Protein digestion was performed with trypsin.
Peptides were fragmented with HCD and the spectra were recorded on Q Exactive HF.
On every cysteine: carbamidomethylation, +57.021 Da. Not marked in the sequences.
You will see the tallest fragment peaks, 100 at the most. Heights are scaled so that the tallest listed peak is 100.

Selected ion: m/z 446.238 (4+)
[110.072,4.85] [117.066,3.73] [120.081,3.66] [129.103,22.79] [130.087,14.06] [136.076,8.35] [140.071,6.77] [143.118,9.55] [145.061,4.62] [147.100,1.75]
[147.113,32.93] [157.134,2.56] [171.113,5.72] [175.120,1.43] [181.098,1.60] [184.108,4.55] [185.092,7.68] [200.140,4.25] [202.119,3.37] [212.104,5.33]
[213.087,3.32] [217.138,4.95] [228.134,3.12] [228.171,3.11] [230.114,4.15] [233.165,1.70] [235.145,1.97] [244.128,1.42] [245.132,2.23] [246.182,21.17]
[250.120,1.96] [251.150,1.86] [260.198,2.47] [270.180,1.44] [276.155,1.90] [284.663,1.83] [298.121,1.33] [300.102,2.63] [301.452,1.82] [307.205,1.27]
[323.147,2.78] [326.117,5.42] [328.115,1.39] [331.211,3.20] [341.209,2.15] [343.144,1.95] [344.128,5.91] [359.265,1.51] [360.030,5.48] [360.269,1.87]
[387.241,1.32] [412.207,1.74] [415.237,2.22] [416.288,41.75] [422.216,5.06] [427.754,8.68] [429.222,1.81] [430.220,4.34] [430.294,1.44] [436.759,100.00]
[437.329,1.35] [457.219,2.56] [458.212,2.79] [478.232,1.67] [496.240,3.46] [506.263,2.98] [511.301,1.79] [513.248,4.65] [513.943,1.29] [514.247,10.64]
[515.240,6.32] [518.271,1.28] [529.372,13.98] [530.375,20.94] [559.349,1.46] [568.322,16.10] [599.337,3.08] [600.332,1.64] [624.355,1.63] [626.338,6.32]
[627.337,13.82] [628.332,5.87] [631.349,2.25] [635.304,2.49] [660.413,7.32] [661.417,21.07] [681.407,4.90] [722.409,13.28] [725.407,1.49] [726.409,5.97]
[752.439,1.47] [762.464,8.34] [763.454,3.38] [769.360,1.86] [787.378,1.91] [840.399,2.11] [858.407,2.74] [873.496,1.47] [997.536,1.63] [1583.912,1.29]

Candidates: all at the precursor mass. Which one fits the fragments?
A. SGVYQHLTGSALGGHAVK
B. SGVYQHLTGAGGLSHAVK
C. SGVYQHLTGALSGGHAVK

Select A (SGVYQHLTGSALGGHAVK). The counts of b and y ions that match are 12 for A, 6 for B and 9 for C.

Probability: 99%
Fragment assignments: y1 (147.11), y2 (246.18), y5 (511.30), y6 (568.32), y6²⁺ (284.66), y7 (681.41), y7²⁺ (341.21), y8 (752.44), y11 (997.54), y13²⁺ (624.36), b2 (145.06), b3 (244.13), y1-H2O (129.10), y1-NH3 (130.09), y2-H2O (228.17), y6-NH3²⁺ (276.16), a2 (117.07), imm. H (110.07), imm. Y (136.08)
Probable co-eluting peptide: QTMIGIVK (2+), giving b2 (230.11), y3 (359.27), y4 (416.29), y5 (529.37), y6 (660.41)